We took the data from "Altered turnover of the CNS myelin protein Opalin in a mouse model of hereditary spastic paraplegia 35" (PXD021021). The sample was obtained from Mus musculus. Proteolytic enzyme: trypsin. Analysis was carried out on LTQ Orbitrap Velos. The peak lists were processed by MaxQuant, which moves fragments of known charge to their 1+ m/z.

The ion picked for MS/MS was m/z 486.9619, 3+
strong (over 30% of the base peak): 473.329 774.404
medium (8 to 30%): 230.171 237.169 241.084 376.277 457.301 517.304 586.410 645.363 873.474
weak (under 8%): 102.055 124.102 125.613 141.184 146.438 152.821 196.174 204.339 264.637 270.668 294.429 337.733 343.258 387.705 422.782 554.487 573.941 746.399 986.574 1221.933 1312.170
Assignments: 376.28 = y1 | 473.33 = y2 | 237.17 = y2++ | 586.41 = y3 | 343.26 = b1 | 517.30 = b2 | 645.36 = b3 | 774.40 = b4 | 873.47 = b5 | 102.06 = imm E | 230.17 = intact tag
Shortlist:
#1 (tmt)-IC(pam)QEVLPK(tmt) [0.99]
Mods: a TMT 6/10/11-plex tag on the N-terminus, propionamide on C2 and a TMT 6/10/11-plex tag on K8; Calculated monoisotopic mass: 1457.8682 Da; Share of listed intensity explained: 70%